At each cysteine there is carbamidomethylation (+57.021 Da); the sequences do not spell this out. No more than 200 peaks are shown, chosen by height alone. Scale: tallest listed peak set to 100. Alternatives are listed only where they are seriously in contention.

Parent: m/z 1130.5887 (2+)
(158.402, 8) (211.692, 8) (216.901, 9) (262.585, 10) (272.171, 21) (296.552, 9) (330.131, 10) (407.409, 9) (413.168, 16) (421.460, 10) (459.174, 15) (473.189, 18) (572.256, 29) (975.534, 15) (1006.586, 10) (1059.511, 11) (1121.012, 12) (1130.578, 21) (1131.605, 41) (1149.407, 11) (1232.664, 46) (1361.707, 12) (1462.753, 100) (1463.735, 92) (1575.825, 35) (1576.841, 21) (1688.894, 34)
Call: IEDDVLITETGVENLTFVPR [0.90]
Modifications: none; Theoretical neutral mass: 2259.1634 Da; Precursor mass error: -0.3 ppm; Explained intensity: 51%; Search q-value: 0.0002; Stretches of unproven order: I1-D4, T10-V12, E13-V18, P19-R20
Peak labels:
* 1462.753 = y13+
* 1232.664 = y11+
* 1575.825 = y14+
* 572.256 = b5+
* 272.171 = y2+
* 1576.841 = y14+ 13C
* 473.189 = b4+
* 459.174 = int EDDV
* 975.534 = y8+
* 1361.707 = y12+
* 330.131 = int DDV

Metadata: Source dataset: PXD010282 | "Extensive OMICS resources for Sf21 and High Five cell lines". Organisms in this study: Spodoptera frugiperda and Trichoplusia ni. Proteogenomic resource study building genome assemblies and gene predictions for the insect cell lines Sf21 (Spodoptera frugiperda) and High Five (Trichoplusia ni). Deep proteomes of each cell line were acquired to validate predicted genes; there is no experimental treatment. Experimental condition: strain: High Five; material: cells; extract: tryptic peptides, high pH reversed-phase prefractionated; method: MaxQuant Andromeda peak list, HCD FTMS. Proteins were digested with trypsin. Peaks come from MaxQuant's processed lists, in which most multiply charged fragments are given as 1+.